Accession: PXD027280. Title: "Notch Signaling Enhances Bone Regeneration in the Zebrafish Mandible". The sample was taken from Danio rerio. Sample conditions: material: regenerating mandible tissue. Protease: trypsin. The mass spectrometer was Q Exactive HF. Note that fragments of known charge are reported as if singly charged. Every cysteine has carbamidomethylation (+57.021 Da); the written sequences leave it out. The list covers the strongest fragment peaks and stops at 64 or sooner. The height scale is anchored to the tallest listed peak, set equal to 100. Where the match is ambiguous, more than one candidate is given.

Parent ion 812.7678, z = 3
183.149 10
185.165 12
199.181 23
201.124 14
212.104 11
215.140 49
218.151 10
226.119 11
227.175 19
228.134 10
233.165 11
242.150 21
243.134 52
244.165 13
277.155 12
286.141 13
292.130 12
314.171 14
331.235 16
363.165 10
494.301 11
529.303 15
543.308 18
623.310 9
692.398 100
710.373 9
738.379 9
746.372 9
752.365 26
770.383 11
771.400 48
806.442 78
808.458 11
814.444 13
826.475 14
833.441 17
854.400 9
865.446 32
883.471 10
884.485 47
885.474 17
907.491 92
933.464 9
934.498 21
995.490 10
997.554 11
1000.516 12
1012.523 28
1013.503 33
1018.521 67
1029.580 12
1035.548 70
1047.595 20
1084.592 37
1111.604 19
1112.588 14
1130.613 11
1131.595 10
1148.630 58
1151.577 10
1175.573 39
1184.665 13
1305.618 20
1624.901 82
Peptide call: LEAYQFLFYLLQTNPTYLAK (secure, 99%)
Mods: none
Backbone bonds with an ion: 14 of 19
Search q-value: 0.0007
Protein: Ras GTPase-activating-like protein IQGAP1 isoform X1 (iqgap1, A0AC58FXE0)
Position in protein: 968-987
Organism: Danio rerio
Fragment annotation:
183.149 10 n/a
185.165 12 n/a
199.181 23 int. LL-CO
201.124 14 y2-NH3+
212.104 11 int. NP
215.140 49 a2+
218.151 10 y2+
226.119 11 n/a
227.175 19 int. LL
228.134 10 n/a
233.165 11 n/a
242.150 21 int. LQ
243.134 52 b2+
244.165 13 n/a
277.155 12 int. YL
286.141 13 n/a
292.130 12 int. YQ
314.171 14 b3+
331.235 16 y3+
363.165 10 int. AYQ
494.301 11 y4+
529.303 15 n/a
543.308 18 n/a
623.310 9 n/a
692.398 100 y6+
710.373 9 n/a
738.379 9 n/a
746.372 9 n/a
752.365 26 b6+
770.383 11 n/a
771.400 48 n/a
806.442 78 y7+
808.458 11 n/a
814.444 13 n/a
826.475 14 n/a
833.441 17 n/a
854.400 9 n/a
865.446 32 b7+
883.471 10 n/a
884.485 47 n/a
885.474 17 n/a
907.491 92 y8+
933.464 9 n/a
934.498 21 n/a
995.490 10 b8-NH3+
997.554 11 n/a
1000.516 12 n/a
1012.523 28 b8+
1013.503 33 n/a
1018.521 67 y9-NH3+
1029.580 12 n/a
1035.548 70 y9+
1047.595 20 n/a
1084.592 37 n/a
1111.604 19 n/a
1112.588 14 n/a
1130.613 11 y10-H2O+
1131.595 10 y10-NH3+
1148.630 58 y10+
1151.577 10 n/a
1175.573 39 b9+
1184.665 13 n/a
1305.618 20 n/a
1624.901 82 n/a